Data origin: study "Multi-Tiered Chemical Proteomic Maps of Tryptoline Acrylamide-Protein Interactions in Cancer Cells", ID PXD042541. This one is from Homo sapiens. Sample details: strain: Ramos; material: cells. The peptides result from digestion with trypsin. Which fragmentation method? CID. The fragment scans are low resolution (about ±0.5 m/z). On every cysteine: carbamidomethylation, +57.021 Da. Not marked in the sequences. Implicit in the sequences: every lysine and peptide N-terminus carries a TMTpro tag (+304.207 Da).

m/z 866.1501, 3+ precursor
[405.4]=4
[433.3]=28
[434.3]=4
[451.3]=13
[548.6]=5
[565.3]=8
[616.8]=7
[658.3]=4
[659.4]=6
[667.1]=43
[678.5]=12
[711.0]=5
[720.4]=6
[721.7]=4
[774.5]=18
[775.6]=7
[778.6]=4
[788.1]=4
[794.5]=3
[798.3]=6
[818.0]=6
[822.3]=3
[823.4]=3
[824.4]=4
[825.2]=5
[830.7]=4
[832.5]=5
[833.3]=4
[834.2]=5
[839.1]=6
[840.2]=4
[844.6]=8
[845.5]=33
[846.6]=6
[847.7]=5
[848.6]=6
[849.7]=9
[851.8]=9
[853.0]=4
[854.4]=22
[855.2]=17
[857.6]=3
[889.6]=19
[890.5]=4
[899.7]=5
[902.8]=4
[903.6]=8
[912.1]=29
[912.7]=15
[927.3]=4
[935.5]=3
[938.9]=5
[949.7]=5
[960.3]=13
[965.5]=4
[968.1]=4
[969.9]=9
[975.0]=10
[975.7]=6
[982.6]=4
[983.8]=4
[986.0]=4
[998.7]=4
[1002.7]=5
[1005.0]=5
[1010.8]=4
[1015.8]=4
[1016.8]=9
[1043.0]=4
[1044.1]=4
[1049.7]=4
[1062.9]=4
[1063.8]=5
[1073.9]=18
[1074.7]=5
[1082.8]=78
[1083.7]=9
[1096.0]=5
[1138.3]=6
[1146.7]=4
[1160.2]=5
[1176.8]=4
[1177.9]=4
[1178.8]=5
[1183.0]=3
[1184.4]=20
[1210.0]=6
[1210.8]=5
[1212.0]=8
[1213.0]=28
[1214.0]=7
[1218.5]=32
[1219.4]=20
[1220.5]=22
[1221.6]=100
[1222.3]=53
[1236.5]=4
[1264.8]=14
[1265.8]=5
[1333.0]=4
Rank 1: QPEDDLFDRLNTGILNK, 0.99
Error: +5.0 ppm
Backbone bonds with an ion: 13 of 16
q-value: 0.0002
Protein match: DNA topoisomerase 1 (TOP1, P11387)
Residues: 559-575
Organism: Homo sapiens
Fragment assignments:
405.4,a1+
433.3,b1+
434.3,b1+ isotope
451.3,y1+
565.3,y2+
659.4,b3+
667.1,y9++
678.5,y3+
774.5,b4+
775.6,b4+ isotope
845.5,y12-H2O++
848.6,y5+
854.4,y12++
889.6,b5+
890.5,b5+ isotope
912.1,y13++
949.7,y6+
960.3,b14++
969.9,y14++
1002.7,b6+
1016.8,b15++
1063.8,y7+
1073.9,b16++ or y16-H2O++
1082.8,y16++
1176.8,y8+
1264.8,b8+
1265.8,b8+ isotope
1333.0,y9+